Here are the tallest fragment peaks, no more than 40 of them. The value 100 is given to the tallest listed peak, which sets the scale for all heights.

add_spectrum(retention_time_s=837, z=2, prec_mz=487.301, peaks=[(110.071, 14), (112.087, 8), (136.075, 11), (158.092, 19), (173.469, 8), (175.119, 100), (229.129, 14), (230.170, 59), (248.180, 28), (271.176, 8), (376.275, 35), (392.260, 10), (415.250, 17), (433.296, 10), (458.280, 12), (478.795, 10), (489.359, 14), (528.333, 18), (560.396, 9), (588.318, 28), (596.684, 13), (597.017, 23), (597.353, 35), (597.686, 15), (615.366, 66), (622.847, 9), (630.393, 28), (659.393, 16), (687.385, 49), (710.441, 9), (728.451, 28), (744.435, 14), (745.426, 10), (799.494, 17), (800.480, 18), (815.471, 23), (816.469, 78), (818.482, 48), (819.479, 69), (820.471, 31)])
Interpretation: [+229.1629]-GGALSIAR
Confidence in the match: almost certain
Mods: a TMT 6/10/11-plex tag on the N-terminus; Chemical formula: C39[13C]4H77N12[15N]O12; Explained intensity: 41%; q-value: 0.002; Taxon: Chaetomium thermophilum; Measured neutral mass: 972.587 Da
Explained peaks: 175.119 y1, 630.393 y6, 415.250 b3, 528.333 b4, 615.366 b5, 728.451 b6, 799.494 b7, 158.092 y1-NH3, 229.129 y2-NH3, 271.176 y5-H2O(2+), 597.353 b5-H2O, 710.441 b6-H2O, 112.087 Imm-R-NH3, 230.170 whole tag

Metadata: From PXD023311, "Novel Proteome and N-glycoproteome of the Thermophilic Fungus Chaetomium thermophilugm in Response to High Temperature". The specimen is from Thermochaetoides thermophila. Experimental condition: strain: CGMCC 3.17990; material: mycelium; medium: CCM medium; time: 3 days growth; temperature: 30, 50 and 55 °C mixed in one TMT set; fraction: 4. enzyme=trypsin. Instrument = Q Exactive Plus; fragmentation = HCD.